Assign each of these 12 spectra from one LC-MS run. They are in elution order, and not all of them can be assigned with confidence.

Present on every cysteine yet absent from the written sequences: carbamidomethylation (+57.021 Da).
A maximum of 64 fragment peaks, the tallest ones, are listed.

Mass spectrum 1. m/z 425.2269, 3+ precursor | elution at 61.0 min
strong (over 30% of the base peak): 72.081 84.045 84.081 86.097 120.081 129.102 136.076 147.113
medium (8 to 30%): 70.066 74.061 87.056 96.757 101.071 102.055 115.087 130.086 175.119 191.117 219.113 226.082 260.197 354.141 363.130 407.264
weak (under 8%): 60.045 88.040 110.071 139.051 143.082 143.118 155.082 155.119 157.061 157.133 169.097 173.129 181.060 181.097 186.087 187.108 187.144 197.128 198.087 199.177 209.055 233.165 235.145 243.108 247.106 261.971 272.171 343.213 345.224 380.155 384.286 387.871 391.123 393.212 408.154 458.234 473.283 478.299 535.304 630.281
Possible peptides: unknown

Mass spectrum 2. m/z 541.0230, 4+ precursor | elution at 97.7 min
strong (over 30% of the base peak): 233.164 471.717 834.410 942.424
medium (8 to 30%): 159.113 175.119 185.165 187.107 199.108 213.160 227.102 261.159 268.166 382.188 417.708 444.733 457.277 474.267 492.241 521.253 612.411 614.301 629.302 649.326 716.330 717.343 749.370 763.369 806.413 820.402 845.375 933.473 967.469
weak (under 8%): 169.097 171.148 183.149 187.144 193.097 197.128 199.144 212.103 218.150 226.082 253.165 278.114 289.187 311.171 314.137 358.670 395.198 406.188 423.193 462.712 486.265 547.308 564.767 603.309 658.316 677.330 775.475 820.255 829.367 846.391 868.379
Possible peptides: unassigned

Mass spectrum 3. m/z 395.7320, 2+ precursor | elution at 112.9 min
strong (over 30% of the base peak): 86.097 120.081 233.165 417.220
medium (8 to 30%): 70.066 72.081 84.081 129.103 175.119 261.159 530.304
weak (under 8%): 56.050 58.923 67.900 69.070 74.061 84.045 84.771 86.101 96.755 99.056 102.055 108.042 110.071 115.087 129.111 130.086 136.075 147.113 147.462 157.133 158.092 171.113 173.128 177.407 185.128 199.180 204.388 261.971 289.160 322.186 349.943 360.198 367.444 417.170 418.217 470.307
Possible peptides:
1) FLIGAGGR: 0.75
Identified fragments: imm(L/I) (86.097); imm(F) (120.081); y1-NH3 (158.092); int. IG (171.113); y1 (175.119); a2 (233.165); b2 (261.159); y3 (289.160); y4 (360.198); y5 (417.220); y6 (530.304)

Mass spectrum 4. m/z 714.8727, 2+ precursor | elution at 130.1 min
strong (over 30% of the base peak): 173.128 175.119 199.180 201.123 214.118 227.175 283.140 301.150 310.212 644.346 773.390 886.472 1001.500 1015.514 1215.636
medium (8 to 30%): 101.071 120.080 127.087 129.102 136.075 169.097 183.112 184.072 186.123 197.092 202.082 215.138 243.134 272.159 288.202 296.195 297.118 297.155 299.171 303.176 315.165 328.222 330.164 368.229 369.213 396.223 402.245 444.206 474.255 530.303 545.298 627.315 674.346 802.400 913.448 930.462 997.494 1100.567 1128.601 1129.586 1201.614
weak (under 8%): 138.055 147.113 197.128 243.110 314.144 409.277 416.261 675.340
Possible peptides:
1) VTAPSTNVNEIQR: 0.75
Identified fragments: imm(Q) (101.071); a2 (173.128); y1 (175.119); b2-H2O (183.112); b2 (201.123); b3 (272.159); y2 (303.176); b4 (369.213); y3 (416.261); y4 (545.298)

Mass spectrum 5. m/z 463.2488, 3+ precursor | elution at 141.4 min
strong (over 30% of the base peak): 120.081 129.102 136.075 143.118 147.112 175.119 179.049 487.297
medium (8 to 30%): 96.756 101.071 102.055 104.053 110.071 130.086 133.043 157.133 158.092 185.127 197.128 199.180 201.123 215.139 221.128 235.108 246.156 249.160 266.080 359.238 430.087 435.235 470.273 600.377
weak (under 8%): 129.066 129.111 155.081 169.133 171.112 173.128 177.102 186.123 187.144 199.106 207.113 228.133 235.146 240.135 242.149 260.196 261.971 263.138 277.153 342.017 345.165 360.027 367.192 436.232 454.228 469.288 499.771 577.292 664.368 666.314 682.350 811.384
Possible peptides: no confident match

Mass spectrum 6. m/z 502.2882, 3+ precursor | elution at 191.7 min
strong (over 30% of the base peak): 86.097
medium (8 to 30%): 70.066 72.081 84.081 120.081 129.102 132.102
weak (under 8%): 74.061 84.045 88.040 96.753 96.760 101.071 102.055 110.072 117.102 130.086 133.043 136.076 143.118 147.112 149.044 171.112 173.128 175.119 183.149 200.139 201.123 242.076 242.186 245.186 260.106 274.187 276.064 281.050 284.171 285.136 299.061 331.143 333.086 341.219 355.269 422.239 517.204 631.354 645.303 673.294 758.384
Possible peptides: none found

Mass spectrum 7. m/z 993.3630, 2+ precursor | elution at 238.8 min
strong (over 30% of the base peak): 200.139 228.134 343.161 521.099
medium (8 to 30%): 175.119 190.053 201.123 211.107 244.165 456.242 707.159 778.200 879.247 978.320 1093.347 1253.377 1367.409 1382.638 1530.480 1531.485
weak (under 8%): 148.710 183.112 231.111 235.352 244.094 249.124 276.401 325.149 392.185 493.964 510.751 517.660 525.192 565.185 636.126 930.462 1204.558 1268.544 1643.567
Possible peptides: no reliable match

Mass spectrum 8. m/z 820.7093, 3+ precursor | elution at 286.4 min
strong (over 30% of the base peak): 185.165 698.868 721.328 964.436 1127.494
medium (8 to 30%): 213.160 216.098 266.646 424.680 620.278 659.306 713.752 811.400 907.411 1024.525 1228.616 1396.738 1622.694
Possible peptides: unassigned

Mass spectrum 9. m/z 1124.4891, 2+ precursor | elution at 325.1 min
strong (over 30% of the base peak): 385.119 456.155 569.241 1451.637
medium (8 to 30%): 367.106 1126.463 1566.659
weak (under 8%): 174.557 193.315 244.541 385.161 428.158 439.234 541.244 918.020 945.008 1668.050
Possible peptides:
1) EFNGYWIGNSSSCSQIENR: 0.55
Identified fragments: y13 (1451.637)

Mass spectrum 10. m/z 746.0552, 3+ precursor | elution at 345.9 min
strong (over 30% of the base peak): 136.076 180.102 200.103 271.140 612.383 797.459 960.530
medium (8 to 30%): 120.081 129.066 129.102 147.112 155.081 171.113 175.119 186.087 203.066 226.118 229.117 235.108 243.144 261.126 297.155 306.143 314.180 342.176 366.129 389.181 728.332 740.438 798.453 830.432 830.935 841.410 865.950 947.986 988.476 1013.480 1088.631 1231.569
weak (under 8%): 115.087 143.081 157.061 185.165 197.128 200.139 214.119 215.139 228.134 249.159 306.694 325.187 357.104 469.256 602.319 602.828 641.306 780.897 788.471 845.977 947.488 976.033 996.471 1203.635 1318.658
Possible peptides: no peptide assigned

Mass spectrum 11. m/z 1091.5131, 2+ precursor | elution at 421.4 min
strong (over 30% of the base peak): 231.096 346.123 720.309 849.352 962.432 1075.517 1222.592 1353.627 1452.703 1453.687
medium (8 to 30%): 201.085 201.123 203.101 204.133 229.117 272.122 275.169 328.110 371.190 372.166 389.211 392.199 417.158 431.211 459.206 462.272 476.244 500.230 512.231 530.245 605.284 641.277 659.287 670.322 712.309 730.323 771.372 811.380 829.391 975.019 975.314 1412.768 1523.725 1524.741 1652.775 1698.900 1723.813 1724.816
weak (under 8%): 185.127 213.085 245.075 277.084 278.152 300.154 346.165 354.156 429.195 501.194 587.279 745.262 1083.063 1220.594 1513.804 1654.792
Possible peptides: no reliable match

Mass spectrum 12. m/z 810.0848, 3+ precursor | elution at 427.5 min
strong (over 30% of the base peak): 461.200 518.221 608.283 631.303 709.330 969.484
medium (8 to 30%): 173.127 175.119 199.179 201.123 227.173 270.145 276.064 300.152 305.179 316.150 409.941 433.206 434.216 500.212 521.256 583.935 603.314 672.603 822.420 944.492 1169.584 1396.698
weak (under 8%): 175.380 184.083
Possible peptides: unknown

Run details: Material from Trichoplax sp. H2 was analysed. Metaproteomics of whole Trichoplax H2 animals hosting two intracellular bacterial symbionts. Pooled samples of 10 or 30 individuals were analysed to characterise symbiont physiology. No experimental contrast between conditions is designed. Sample details: material: whole animals. The proteins had been digested by trypsin. Instrument: Q Exactive, HCD.